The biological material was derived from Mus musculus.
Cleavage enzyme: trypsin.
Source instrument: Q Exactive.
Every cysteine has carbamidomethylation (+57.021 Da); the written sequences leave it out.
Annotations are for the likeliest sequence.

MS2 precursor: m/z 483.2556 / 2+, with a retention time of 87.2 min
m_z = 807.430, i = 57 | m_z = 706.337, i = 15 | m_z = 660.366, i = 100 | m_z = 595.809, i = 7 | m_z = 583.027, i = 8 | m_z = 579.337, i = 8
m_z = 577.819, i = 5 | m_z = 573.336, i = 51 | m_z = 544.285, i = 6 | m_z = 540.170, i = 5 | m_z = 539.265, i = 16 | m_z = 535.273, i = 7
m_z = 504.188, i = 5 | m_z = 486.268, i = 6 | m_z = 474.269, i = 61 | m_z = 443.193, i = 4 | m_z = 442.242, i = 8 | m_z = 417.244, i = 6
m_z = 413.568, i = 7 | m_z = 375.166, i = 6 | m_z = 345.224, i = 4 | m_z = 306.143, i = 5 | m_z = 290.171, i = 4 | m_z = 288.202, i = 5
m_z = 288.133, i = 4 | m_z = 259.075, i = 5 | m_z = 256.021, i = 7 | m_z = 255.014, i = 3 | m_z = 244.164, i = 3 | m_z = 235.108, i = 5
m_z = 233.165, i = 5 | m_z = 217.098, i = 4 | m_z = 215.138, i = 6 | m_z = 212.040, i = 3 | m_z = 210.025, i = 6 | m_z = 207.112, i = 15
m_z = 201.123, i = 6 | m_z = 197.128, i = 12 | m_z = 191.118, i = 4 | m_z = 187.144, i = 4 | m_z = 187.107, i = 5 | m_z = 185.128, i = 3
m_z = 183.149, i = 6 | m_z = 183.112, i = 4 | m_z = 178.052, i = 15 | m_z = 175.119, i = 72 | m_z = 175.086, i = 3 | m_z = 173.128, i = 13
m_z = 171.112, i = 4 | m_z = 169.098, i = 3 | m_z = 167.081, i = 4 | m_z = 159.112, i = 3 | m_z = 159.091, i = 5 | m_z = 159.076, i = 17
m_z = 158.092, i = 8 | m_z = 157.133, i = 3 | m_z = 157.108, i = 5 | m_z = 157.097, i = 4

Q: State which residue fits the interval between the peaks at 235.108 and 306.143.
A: The distance between the peaks is 71.035, which fits the residue mass of alanine (A), 71.037.

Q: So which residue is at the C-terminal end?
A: That is arginine (R).

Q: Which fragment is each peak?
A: y1 +R = 175.12 | y2 +L = 288.20 | y5 +LGD = 573.34 | y6 +S = 660.37 | b2 +SF = 235.11 | b3 +A = 306.14 | y1-H2O = 157.11 | y1-NH3 = 158.09 | y4-H2O = 442.24 | b2-H2O = 217.10 | b3-H2O = 288.13 | b4-H2O = 375.17 | a2 = 207.11 | int AS = 159.08 | int LG = 171.11 | int SL-CO = 173.13 | int SL-H2O = 183.11 | int SL = 201.12

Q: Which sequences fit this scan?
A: SFASLGDLR
How sure: confident
Other candidates: nothing close